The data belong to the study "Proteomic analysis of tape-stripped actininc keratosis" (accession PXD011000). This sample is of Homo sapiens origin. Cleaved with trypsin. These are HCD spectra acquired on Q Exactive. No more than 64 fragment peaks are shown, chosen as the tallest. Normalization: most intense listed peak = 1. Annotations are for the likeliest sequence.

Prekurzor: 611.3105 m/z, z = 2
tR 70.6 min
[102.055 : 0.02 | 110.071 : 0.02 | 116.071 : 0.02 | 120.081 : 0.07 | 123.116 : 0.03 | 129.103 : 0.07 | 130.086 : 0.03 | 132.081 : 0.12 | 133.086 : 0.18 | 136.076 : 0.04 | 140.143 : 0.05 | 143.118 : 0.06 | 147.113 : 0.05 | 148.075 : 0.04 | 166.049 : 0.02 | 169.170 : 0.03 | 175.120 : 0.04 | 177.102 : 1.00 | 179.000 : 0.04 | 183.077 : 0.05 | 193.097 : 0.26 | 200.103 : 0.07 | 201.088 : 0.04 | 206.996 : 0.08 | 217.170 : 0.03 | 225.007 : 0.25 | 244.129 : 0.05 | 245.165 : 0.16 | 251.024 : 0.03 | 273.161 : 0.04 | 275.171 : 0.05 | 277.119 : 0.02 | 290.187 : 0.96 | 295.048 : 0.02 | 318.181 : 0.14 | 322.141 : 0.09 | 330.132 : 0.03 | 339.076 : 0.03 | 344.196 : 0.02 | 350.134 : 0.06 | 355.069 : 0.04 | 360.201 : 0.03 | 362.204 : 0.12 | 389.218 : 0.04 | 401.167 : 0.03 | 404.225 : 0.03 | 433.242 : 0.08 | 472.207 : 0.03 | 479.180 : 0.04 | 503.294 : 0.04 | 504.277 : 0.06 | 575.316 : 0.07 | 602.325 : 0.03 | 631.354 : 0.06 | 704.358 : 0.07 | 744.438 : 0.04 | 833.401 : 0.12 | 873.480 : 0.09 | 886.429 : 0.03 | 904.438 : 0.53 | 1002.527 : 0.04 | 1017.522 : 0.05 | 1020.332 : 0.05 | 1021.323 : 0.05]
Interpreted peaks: 147.113 [y1] | 275.171 [y3] | 362.204 [y4] | 433.242 [y5] | 504.277 [y6] | 575.316 [y7] | 704.358 [y8] | 833.401 [y9] | 904.438 [y10] | 1017.522 [y11] | 318.181 [b2] | 389.218 [b3] | 129.103 [y1-H2O] | 130.086 [y1-NH3] | 344.196 [y4-H2O] | 244.129 [y6-NH3^2] | 886.429 [y10-H2O] | 177.102 [a1] | 290.187 [a2] | 183.077 [internal AE-H2O] | 201.088 [internal AE] | 330.132 [internal AEE] | 401.167 [internal AEEA] | 102.055 [E immonium] | 120.081 [F immonium]
Assignment: (+57.02)-FIAEEAAASGAK - 0.80
Observed mass: 1220.606 Da